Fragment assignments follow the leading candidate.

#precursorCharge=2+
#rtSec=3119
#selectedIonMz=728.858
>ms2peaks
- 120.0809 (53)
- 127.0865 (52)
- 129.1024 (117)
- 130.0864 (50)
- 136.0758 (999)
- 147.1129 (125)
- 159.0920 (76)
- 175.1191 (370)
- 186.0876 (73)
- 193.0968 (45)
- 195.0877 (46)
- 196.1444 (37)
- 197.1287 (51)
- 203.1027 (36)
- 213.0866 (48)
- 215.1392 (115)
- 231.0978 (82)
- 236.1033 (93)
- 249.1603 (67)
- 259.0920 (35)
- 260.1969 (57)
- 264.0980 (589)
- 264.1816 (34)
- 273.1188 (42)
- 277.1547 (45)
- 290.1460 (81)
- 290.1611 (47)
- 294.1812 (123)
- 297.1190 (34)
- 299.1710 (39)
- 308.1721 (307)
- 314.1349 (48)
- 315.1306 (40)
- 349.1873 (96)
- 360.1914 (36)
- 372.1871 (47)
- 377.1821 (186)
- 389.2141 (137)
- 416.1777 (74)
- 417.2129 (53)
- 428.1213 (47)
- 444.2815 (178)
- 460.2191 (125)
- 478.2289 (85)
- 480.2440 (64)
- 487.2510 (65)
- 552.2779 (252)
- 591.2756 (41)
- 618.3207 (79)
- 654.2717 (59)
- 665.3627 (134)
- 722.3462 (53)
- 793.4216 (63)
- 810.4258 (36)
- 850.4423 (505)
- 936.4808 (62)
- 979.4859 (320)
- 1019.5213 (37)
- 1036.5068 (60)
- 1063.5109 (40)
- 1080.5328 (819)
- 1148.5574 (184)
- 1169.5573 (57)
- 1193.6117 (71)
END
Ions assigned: immonium Y 136.0758 | y1 175.1191 | GQ internal 186.0876 | IT-H2O internal 197.1287 | TE-CO internal 203.1027 | TE-H2O internal 213.0866 | IT internal 215.1392 | TE internal 231.0978 | a2 236.1033 | YI-CO internal 249.1603 | b2 264.0980 | y2-NH3 273.1188 | YI internal 277.1547 | y2 290.1460 | EGQ-H2O internal 297.1190 | GQI internal 299.1710 | EGQ internal 315.1306 | a3 349.1873 | y3-NH3 372.1871 | b3 377.1821 | y3 389.2141 | TEGQ internal 416.1777 | y7-NH3^2 417.2129 | b4-H2O 460.2191 | b4 478.2289 | y4 552.2779 | y5 665.3627 | y6 793.4216 | y7 850.4423 | y8 979.4859 | y9-NH3 1063.5109 | y9 1080.5328 | y10 1193.6117
Suggested sequence: [+43.0058]-GYITEGQIYVDR (prob. 99%)
Mods: carbamylation on the N-terminus | Elemental formula: C64H97N17O22 | Theoretical neutral mass: 1455.6994 Da | Intensity explained: 72% | Bond coverage: 10 of 11 | Protein match: V-type proton ATPase subunit B, brain isoform (ATP6V1B2, P21281) | Protein positions: 370-381 | Neutral mass: 1455.701 Da | Order not fixed by the main ion series: G1-Y2

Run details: The sample under study is from Homo sapiens. The sample: clinical group: histologically normal; time: adult; material: monocytes; extract: basic reversed-phase peptide fractionation; method: basic reversed-phase fractionation, LTQ Orbitrap Elite; fraction: 19. The peptide ions were fragmented by HCD.